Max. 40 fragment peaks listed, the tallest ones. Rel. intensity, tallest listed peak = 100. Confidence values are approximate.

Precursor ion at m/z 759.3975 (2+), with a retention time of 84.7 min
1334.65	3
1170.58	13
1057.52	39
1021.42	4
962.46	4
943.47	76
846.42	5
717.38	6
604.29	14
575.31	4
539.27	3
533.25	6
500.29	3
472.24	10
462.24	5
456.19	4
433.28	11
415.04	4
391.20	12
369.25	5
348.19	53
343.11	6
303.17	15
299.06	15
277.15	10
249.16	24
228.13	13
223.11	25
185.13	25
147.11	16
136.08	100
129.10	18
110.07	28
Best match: LAYINPELAQEEK
Estimated confidence: 0.99
Other possibilities: n/a
PTMs: none; Formula: C68H108N16O23; Theoretical neutral mass: 1516.7773 Da; Backbone bonds with an ion: 9 of 12; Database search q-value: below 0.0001; From protein: Stress-induced-phosphoprotein 1 (sti-1, O16259); Location: 132-144; Taxon: Caenorhabditis elegans; Precursor neutral mass: 1516.780 Da; Stretches of unproven order: L1-A2, Q10-E12
Peak annotations: y1 (147.11), y4 (533.25), y5 (604.29), y6 (717.38), y7 (846.42), y8 (943.47), y8^2 (472.24), y9 (1057.52), b2 (185.13), b3 (348.19), b5 (575.31), y1-H2O (129.10), internal-IN (228.13), internal-YI-CO (249.16), internal-YI (277.15), internal-YIN (391.20), internal-AYIN (462.24), immonium Y (136.08)

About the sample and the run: The origin of the sample is Caenorhabditis elegans. Conditions of this sample: material: whole worms; extract: tryptic digest of worm lysate. Peptides were generated by digestion with trypsin. Mass spectrometer: Q Exactive.